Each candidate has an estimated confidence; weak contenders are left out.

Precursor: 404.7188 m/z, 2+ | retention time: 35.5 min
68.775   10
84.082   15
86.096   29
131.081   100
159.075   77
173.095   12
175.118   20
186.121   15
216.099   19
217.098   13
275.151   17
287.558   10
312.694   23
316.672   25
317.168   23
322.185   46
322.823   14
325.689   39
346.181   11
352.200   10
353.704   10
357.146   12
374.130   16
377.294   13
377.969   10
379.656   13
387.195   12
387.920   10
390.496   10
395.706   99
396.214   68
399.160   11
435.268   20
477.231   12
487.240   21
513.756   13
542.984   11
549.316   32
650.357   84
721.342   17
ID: SATNLFR
Est. probability: 99%
Lower-ranked matches: none close
Elemental formula: C35H57N11O11
Share of listed intensity explained: 53%
Protein: Arsenic ABC transporter ATPase (arsA, I3R2E6)
Residues: 370-376
Observed mass: 807.423 Da
Order taken from the database: S1-A2
Matched peaks:
y1	175.118
y2	322.185
y3	435.268
y4	549.316
y5	650.357
b2	159.075
y5-NH3++	317.168
y6-H2O++	352.200
a2	131.081
p-H2O++	395.706
imm. L/I	86.096

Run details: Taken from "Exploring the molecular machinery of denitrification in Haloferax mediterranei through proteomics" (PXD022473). The biological material was derived from Haloferax mediterranei ATCC 33500. Conditions of this sample: strain: R-4 (ATCC 33500); material: membrane fraction (detergent micelles); genotype: wild type; treatment: anaerobic with 50 mM nitrate (denitrifying); time: 6 days anaerobic incubation; medium: 20% salt water with 0.5% yeast extract; extract: Triton X-100 solubilised membrane proteins; method: reversed-phase peptide LC, positive ESI QTOF, Auto MS/MS. Digestion enzyme: trypsin. Fragmentation mode: CID.